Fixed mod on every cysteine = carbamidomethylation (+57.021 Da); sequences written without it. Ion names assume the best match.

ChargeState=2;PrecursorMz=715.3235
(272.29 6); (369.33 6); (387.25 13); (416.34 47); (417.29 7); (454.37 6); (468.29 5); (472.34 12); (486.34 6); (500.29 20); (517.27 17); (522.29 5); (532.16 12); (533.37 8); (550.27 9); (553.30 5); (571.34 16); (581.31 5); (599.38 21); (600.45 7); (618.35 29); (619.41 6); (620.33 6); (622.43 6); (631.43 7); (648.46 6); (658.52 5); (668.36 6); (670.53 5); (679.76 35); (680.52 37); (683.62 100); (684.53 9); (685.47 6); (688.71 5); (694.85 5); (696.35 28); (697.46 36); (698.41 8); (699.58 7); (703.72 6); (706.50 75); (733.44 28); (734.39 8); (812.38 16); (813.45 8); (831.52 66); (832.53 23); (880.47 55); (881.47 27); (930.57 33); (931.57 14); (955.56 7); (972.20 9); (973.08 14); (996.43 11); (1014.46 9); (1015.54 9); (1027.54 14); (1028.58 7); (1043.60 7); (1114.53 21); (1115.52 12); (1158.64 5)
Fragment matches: 416.34 is y4+, 517.27 is y5+ +T, 618.35 is y6+ +T, 733.44 is y7+ +D, 880.47 is y8+ +F, 1027.54 is y9+ +F, 1114.53 is y10+ +S, 631.43 is y11++ +M[+15.9949], 679.76 is y12++ +P, 550.27 is b5+, 697.46 is b6+ +F, 812.38 is b7+ +D, 1014.46 is b9+ +TT, 500.29 is y5-NH3+, 532.16 is b5-H2O+, 996.43 is b9-H2O+, 522.29 is a5+, 706.50 is prec-H2O++, 417.29 is y4+ isotope, 619.41 is y6+ isotope, 698.41 is b6+ isotope, 734.39 is y7+ isotope, 813.45 is b7+ isotope, 881.47 is y8+ isotope, 1028.58 is y9+ isotope, 1115.52 is y10+ isotope
Leading candidate: APM[+15.9949]SFFDTTPSGR
Match confidence: confident
Formula: C62H92N16O21S | Monoisotopic mass: 1428.6344 Da | Share of listed intensity explained: 49% | Cleavages seen: 9 of 12

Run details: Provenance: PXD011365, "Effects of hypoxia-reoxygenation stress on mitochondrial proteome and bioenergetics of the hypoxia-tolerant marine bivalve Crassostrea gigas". Sample from Magallana gigas. Recorded for this sample: material: gill mitochondria; extract: phosphoprotein-enriched mitochondrial proteins. Enzyme: trypsin. Fragment masses are of low resolution, good to about 0.5 m/z.